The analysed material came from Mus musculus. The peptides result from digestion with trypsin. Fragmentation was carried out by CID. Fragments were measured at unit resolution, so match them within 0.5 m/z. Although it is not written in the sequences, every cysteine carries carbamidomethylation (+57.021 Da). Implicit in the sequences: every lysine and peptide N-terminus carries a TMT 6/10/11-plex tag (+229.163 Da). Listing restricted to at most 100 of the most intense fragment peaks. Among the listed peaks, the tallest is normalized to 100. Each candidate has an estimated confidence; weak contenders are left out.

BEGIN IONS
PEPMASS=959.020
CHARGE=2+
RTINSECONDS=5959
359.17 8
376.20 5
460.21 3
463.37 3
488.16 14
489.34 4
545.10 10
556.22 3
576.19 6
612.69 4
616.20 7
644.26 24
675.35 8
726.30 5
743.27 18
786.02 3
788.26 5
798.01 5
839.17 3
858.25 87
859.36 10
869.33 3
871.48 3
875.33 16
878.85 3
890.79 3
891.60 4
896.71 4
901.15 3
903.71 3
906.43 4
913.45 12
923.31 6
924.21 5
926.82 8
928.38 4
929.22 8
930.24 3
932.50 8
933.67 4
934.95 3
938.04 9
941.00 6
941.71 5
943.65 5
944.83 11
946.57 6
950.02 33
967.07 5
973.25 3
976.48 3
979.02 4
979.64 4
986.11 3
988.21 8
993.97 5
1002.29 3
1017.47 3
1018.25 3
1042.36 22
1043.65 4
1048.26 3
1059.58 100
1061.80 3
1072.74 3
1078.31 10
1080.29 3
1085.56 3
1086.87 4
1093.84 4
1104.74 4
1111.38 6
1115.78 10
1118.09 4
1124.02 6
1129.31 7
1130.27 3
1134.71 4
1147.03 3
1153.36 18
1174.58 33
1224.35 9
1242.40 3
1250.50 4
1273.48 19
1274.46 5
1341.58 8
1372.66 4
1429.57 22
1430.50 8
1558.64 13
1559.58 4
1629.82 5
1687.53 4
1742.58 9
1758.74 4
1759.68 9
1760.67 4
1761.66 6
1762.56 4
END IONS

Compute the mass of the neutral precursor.
Neutral mass = 2 × (m/z − 1.00728) = 1916.025 Da.

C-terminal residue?
Arginine, R.

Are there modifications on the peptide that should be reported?
The answer is no.

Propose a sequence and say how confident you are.
EEGVVDALSIVCQLR
Match confidence: 0.99
Competing matches: nothing close

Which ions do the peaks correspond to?
576.19: y4; 675.35: y5 +V; 788.26: y6 +I; 875.33: y7 +S; 1059.58: y9 +AL; 1174.58: y10 +D; 1273.48: y11 +V; 1372.66: y12 +V; 1429.57: y13 +G; 1558.64: y14 +E; 359.17: b1 +E; 488.16: b2 +E; 545.10: b3 +G; 644.26: b4 +V; 743.27: b5 +V; 858.25: b6 +D; 929.22: b7 +A; 1042.36: b8 +L; 1129.31: b9 +S; 1242.40: b10 +I; 1341.58: b11 +V; 1629.82: b13 +CQ; 1742.58: b14 +L; 1111.38: b9-H2O; 1224.35: b10-H2O; 460.21: a2; 616.20: a4; 950.02: p-H2O++; 489.34: b2 isotope; 859.36: b6 isotope; 930.24: b7 isotope; 1130.27: b9 isotope; 1274.46: y11 isotope; 1430.50: y13 isotope; 1559.58: y14 isotope

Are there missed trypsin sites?
No, none.

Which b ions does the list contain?
b1, b2, b3, b4, b5, b6, b7, b8, b9, b10, b11, b13 and b14.

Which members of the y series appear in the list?
y4, y5, y6, y7, y9, y10, y11, y12, y13 and y14.